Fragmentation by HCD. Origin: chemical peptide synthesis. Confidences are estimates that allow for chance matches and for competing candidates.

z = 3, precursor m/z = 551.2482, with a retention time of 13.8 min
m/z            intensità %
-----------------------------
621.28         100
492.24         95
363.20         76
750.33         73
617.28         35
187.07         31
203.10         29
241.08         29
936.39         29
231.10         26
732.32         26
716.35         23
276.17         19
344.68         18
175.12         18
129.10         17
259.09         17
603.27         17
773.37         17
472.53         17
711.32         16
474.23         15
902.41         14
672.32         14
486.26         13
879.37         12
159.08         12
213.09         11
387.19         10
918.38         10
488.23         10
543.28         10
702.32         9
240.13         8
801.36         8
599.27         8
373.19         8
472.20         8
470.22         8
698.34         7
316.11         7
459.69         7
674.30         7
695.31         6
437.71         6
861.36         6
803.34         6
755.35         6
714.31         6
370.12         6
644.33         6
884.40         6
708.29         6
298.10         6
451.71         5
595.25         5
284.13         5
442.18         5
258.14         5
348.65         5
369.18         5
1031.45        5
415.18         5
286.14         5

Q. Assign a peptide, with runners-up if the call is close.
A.
#1 TEKEEVGEEEESTR (confidence 99%)

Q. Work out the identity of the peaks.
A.
mz,ion
175.12,y1
276.17,y2
363.20,y3
492.24,y4
621.28,y5
750.33,y6
879.37,y7
936.39,y8
711.32,y12++
231.10,b2
488.23,b4
617.28,b5
716.35,b6
773.37,b7
387.19,b7++
902.41,b8
451.71,b8++
1031.45,b9
474.23,y4-H2O
603.27,y5-H2O
732.32,y6-H2O
861.36,y7-H2O
918.38,y8-H2O
459.69,y8-H2O++
702.32,y12-H2O++
213.09,b2-H2O
470.22,b4-H2O
599.27,b5-H2O
698.34,b6-H2O
755.35,b7-H2O
884.40,b8-H2O
203.10,a2
159.08,GE-CO internal
187.07,GE internal
240.13,EK-H2O internal
241.08,EE-H2O internal
258.14,EK internal
259.09,EE internal
286.14,EVG internal
298.10,GEE-H2O internal
316.11,GEE internal
415.18,EEVG internal
486.26,KEEV internal

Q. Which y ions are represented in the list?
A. y1, y2, y3, y4, y5, y6, y7, y8 and y12.